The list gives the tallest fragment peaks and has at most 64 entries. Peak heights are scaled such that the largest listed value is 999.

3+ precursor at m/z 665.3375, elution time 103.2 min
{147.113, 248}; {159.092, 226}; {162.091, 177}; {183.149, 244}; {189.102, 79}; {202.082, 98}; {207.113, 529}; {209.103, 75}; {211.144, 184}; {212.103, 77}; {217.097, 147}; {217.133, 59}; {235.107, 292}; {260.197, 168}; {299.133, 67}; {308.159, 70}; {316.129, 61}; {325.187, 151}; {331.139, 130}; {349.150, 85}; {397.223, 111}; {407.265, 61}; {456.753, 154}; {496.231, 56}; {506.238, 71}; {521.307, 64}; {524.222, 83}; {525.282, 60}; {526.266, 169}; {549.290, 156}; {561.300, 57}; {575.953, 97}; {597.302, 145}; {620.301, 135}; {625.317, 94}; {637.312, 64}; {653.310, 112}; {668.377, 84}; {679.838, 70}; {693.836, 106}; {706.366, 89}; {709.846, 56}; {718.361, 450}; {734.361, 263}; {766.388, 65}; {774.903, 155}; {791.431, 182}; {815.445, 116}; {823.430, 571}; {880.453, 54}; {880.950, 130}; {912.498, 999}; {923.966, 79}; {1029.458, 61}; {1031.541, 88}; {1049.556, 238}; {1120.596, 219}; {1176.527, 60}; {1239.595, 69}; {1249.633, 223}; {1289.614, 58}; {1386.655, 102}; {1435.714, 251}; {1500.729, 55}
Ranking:
  FSNPLWEAHPFFNFIK - 99%
Mods: none
Formula: C100H132N22O22
Monoisotopic mass: 1992.9887 Da
Intensity explained: 81%
Bond coverage: 15 of 15
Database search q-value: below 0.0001
Protein's organism: Paracoccus denitrificans
Neutral mass: 1992.991 Da
Order taken from the database: none
Peak labels: 147.113 [y1], 260.197 [y2], 407.265 [y3], 521.307 [y4], 668.377 [y5], 815.445 [y6], 912.498 [y7], 456.753 [y7^2+], 1049.556 [y8], 525.282 [y8^2+], 1120.596 [y9], 1249.633 [y10], 625.317 [y10^2+], 1435.714 [y11], 718.361 [y11^2+], 774.903 [y12^2+], 823.430 [y13^2+], 549.290 [y13^3+], 880.453 [y14^2+], 923.966 [y15^2+], 235.107 [b2], 349.150 [b3], 709.846 [y11-NH3^2+], 766.388 [y12-NH3^2+], 217.097 [b2-H2O], 331.139 [b3-H2O], 207.113 [a2], 183.149 [internal PL-CO], 202.082 [internal SN], 209.103 [internal AH], 211.144 [internal PL], 212.103 [internal NP], 299.133 [internal SNP], 316.129 [internal WE], 325.187 [internal NPL], 397.223 [internal PLW], 506.238 [internal PFFN], 524.222 [internal WEAH], 526.266 [internal PLWE], 597.302 [internal PLWEA], 653.310 [internal PFFNF], 734.361 [internal PLWEAH], 159.092 [immonium W]

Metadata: The sample was obtained from Paracoccus denitrificans SD1. Sample details: material: cells. Proteolytic enzyme: trypsin. The instrument was Orbitrap Exploris 480, and the fragmentation method was HCD.